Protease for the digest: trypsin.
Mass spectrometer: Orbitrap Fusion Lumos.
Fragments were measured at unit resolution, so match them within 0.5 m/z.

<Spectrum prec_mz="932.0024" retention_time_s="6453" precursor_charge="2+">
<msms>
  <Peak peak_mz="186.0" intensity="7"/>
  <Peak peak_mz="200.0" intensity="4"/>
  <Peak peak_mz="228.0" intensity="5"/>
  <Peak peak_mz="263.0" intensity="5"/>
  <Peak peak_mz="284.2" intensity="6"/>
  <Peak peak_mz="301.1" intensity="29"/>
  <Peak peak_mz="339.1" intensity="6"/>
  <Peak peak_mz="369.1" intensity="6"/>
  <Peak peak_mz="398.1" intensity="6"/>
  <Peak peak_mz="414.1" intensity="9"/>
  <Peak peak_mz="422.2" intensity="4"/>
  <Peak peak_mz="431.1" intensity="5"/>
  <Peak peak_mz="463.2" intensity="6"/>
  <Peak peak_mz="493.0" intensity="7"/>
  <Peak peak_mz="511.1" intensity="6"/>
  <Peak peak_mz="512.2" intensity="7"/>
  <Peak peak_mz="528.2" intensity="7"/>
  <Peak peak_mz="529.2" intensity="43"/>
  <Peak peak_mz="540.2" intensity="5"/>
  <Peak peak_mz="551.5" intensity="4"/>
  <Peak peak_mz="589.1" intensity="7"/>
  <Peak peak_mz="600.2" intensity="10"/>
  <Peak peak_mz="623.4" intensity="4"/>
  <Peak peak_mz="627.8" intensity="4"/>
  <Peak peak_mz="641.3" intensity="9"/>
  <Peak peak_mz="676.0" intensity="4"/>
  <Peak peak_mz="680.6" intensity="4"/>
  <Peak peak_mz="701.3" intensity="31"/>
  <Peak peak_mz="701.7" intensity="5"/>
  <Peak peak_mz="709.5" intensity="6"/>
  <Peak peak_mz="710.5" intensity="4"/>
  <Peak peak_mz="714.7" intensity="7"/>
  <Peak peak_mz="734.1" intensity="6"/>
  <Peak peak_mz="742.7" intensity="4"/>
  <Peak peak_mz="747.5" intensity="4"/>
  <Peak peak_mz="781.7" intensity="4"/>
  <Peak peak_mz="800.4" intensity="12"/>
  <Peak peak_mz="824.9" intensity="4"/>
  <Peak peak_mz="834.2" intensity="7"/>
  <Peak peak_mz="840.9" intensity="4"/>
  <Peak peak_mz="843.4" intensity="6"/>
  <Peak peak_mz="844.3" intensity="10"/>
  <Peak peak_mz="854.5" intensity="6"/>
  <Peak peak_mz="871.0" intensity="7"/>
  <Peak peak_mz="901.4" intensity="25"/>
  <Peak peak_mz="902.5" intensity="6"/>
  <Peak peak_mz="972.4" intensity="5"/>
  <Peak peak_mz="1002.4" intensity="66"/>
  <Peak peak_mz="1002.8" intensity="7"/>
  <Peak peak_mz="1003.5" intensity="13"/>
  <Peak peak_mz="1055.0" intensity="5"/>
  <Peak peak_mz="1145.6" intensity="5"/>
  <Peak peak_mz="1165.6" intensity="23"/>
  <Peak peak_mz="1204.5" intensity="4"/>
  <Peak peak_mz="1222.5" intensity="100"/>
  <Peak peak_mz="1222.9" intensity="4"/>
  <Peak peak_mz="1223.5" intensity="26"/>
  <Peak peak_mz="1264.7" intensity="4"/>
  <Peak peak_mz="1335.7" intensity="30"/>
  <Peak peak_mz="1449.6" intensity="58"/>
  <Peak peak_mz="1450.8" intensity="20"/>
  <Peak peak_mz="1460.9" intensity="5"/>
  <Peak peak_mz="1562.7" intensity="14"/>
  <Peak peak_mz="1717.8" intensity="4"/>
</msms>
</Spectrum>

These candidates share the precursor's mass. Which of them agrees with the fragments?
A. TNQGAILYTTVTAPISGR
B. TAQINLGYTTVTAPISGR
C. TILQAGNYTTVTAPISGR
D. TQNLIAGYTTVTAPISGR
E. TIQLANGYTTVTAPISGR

B fits best.

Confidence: 99%
Matched peaks: 1222.5 y12, 1002.4 y10, 1449.6 y14, 529.2 y5, 701.3 y7, 1335.7 y13, 301.1 b3, 901.4 y9, 1165.6 y11, 1562.7 y15, 800.4 y8, 844.3 b8-NH3, 600.2 y6, 641.3 b6, 414.1 b4, 528.2 b5, 512.2 y5-NH3, 843.4 b8-H2O, 511.1 b5-NH3, 902.5 y9 M+1, 1145.6 b11-NH3, 623.4 b6-H2O, 1204.5 y12-H2O